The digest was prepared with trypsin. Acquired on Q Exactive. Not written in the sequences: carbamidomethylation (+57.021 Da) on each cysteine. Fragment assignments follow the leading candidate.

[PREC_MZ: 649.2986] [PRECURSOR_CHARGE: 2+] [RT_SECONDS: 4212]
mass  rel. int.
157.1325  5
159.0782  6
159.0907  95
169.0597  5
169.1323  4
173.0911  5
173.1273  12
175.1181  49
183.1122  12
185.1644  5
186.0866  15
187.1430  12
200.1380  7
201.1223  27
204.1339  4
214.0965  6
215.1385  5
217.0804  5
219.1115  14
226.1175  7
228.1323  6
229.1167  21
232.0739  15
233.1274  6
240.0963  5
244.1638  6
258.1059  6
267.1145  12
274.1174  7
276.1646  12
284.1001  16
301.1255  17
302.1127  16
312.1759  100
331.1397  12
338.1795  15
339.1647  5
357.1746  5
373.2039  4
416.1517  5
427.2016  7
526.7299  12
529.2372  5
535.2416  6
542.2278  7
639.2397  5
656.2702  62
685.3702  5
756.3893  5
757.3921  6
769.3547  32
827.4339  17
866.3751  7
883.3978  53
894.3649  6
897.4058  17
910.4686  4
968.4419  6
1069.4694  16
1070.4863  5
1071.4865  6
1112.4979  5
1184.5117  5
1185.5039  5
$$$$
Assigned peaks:
175.1181	y1
312.1759	y2
427.2016	y3
542.2278	y4
656.2702	y5
769.3547	y6
883.3978	y7
1069.4694	y8
535.2416	y8++
229.1167	b2
529.2372	b4
639.2397	y5-NH3
866.3751	y7-NH3
526.7299	y8-NH3++
201.1223	a2
200.1380	int. NI-CO
228.1323	int. NI
274.1174	int. DW-CO
301.1255	int. WN
302.1127	int. DW
416.1517	int. DWN
159.0907	Imm-W
Ranked matches:
  LDWNINDDHR (0.99)
Formula: C55H80N18O19; Calculated monoisotopic mass: 1296.5847 Da; Cleavages seen: 8 of 9; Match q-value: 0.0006; Precursor neutral mass: 1296.583 Da